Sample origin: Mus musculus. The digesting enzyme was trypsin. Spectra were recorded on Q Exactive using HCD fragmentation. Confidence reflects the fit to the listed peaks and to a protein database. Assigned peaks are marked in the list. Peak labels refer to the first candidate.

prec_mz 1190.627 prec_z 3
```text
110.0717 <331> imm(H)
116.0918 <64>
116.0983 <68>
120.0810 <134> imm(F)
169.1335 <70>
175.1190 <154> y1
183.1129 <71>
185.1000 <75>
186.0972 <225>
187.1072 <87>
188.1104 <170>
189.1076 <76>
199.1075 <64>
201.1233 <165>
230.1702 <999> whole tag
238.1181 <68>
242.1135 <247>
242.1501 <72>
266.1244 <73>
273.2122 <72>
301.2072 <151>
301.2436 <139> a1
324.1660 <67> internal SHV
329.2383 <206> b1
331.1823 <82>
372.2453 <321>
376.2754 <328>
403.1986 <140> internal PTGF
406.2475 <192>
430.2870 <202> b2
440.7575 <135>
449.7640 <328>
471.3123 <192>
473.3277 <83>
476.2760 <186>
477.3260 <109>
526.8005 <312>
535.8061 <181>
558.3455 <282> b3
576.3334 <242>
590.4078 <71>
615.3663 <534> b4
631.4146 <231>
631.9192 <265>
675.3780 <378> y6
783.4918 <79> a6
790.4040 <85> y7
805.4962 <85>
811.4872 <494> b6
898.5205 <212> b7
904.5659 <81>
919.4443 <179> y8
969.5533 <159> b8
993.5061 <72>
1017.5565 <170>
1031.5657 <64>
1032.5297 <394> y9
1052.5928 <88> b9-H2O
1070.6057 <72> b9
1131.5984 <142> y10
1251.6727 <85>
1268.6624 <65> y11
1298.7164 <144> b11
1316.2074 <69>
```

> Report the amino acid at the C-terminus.
Arginine, R.

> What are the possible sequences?
[TMT6plex]-VTQGPVSATVEVTSPTGFVQSHVLEDVSQSVR 99%

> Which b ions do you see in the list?
b1, b2, b3, b4, b6, b7, b8, b9 and b11.

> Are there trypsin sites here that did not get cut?
It has none.

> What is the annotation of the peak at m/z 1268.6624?
The ion at m/z 1268.6624 is y11, corresponding to the last 11 residues (HVLEDVSQSVR), charge 1+.